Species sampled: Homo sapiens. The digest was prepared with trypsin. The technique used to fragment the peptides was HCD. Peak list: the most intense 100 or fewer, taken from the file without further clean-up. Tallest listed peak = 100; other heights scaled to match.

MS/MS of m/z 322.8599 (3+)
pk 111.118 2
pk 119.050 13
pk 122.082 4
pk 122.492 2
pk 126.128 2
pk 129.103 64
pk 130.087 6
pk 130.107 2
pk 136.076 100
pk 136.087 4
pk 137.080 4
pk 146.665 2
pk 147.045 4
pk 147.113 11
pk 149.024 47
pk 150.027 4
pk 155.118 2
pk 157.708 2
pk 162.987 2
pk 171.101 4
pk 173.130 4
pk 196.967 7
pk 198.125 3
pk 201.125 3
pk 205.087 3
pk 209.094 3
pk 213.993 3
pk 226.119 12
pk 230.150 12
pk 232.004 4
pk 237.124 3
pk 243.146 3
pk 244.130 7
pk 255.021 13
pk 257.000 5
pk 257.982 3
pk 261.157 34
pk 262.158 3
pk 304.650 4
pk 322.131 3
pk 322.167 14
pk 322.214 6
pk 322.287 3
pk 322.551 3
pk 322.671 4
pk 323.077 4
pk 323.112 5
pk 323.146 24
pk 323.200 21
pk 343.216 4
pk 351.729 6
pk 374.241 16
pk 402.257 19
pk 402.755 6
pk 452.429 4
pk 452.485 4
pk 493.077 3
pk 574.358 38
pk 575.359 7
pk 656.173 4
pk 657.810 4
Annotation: 147.113 (y1 +K); 261.157 (y2 +N); 374.241 (y3 +I); 574.358 (y5 +SL); 351.729 (y6(2+) +K); 402.257 (y7(2+) +T); 129.103 (y1-18); 130.087 (y1-17); 243.146 (y2-18); 244.130 (y2-17); 343.216 (y6-17(2+)); 237.124 (a2); 173.130 (internal SL-28); 201.125 (internal SL); 230.150 (internal TK); 136.076 (Y immonium); 130.107 (y1-18 iso1); 137.080 (Y immonium iso1); 262.158 (y2 iso1); 575.359 (y5 iso1)
Ranking:
1. YTKSLINK (99%)
Formula: C44H75N11O13
Backbone bonds with an ion: 6 of 7
Organism: Homo sapiens